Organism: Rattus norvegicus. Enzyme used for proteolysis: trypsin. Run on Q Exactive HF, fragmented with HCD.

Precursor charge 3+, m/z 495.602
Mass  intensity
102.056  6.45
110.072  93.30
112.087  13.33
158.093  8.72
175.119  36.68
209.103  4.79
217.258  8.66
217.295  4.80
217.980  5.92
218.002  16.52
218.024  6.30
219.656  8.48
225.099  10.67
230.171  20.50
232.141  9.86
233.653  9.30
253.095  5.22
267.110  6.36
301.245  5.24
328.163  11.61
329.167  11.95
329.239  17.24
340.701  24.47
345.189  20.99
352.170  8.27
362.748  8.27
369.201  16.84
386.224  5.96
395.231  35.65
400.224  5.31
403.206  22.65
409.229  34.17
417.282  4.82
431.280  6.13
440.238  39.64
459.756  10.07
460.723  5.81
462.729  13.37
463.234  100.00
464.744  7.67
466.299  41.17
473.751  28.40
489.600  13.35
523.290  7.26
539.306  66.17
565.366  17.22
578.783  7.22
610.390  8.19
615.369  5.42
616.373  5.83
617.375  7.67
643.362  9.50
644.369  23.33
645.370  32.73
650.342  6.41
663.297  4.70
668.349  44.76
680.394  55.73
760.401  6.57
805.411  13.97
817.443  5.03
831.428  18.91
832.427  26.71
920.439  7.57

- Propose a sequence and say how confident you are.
  #1 [TMT6plex]-VHVDHEVAHGR - confident, 99%

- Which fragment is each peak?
  102.06 (immonium E), 110.07 (immonium H), 112.09 (immonium R-NH3), 158.09 (y1-NH3), 175.12 (y1), 209.10 (AH internal), 225.10 (DH-CO internal), 230.17 (tag ion), 232.14 (y2), 233.65 (b2^2+), 253.10 (DH internal), 267.11 (HE internal), 301.25 (a1), 329.24 (b1), 340.70 (b4^2+), 352.17 (y3-NH3), 369.20 (y3), 400.22 (b5-H2O^2+), 403.21 (y7^2+), 409.23 (b5^2+), 440.24 (y4), 460.72 (y8^2+), 464.74 (b6-H2O^2+), 466.30 (b2), 473.75 (b6^2+), 489.60 (precursor-H2O^3+), 523.29 (b7^2+), 539.31 (y5), 565.37 (b3), 578.78 (y10^2+), 650.34 (y6-H2O), 668.35 (y6), 680.39 (b4), 805.41 (y7), 817.44 (b5), 920.44 (y8)